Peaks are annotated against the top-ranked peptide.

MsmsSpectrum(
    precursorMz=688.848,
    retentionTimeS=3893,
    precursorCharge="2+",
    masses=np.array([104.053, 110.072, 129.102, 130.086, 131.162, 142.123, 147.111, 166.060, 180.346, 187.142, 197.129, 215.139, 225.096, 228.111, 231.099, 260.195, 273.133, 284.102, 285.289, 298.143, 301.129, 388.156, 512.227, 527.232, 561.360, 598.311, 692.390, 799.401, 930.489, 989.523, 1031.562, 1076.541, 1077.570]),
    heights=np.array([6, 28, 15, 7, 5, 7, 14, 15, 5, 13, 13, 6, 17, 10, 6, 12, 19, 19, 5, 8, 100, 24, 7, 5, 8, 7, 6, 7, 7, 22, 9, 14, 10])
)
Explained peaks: [(147.111, "y1 +K"), (260.195, "y2 +L"), (561.360, "y5 +TSL"), (692.390, "y6 +M"), (989.523, "y9 +PAE"), (1076.541, "y10 +S"), (301.129, "b2 +YH"), (388.156, "b3 +S"), (129.102, "y1-H2O"), (130.086, "y1-NH3"), (598.311, "y11-H2O^2"), (273.133, "a2"), (225.096, "HS internal"), (104.053, "Imm-M"), (110.072, "Imm-H")]
Peptide candidates:
* YHSPAEMTSLLK - 99%
Modifications: none; Formula: C61H97N15O19S; Theoretical neutral mass: 1375.6806 Da; Source protein: Polysaccharide pyruvyl transferase domain-containing protein (SP_0355, A0A0H2UNJ0); Position in protein: 252-263; Observed mass: 1375.681 Da; Order not shown by the fragments: Y1-H2, P4-E6, T8-L10

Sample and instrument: Organisms in this study: Streptococcus pneumoniae TIGR4 and Streptococcus pneumoniae D39. Experimental condition: strain: TIGR4; genotype: wild type; material: cell lysate; extract: size-exclusion fractions 4-5, >10 kDa, SDS-PAGE band. Protein cleavage by trypsin. Data acquired on Q Exactive HF.